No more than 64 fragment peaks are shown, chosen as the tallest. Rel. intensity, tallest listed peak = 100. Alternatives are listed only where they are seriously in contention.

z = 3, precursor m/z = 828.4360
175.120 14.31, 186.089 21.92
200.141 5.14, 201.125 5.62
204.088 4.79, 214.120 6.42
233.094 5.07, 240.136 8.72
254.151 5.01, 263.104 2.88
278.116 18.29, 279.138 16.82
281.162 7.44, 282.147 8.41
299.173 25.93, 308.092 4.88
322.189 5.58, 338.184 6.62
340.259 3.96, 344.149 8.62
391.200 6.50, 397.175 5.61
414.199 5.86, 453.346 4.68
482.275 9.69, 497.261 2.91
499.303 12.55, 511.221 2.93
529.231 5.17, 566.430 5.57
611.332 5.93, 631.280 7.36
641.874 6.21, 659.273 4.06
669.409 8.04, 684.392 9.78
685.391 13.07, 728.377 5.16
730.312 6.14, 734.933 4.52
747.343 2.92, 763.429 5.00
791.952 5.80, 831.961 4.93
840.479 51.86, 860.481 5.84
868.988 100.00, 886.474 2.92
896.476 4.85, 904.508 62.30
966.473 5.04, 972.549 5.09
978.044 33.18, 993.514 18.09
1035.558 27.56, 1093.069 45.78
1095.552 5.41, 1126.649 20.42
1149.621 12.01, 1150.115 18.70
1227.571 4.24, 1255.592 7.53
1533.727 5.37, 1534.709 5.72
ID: NALDDFAGPGGVSRPGGFVGLPLNR
Match confidence: 99%
Not ruled out: n/a
Mods: none
Elemental formula: C110H171N33O33
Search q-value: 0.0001
From protein: Secreted protein (8032517, B7PWS0)
Position in protein: 138-162
Organism: Ixodes scapularis
Ions assigned:
175.120 y1
186.089 b2
214.120 int GGV
263.104 int DF
281.162 b3-H2O
282.147 b3-NH3
299.173 b3
344.149 int LDD
397.175 b4-NH3
414.199 b4
482.275 y4-NH3
499.303 y4
511.221 b5-H2O
529.231 b5
641.874 y12²⁺
659.273 b6-NH3
669.409 y6
685.391 y13²⁺
730.312 b7-NH3
734.933 y14²⁺
747.343 b7
763.429 y15²⁺
791.952 y16²⁺
831.961 y17-NH3²⁺
840.479 y17²⁺
860.481 y18-NH3²⁺
868.988 y18²⁺
904.508 y19²⁺
978.044 y20²⁺
1035.558 y21²⁺
1093.069 y22²⁺
1126.649 y11
1149.621 y23²⁺
1150.115 y23²⁺ iso1

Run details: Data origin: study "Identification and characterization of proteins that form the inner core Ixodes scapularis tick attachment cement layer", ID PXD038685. Species in the dataset: Ixodes scapularis and Oryctolagus cuniculus. Experimental condition: extract: urea protein extract, trypsin digest. Cleaved with trypsin. Data acquired on Q Exactive HF.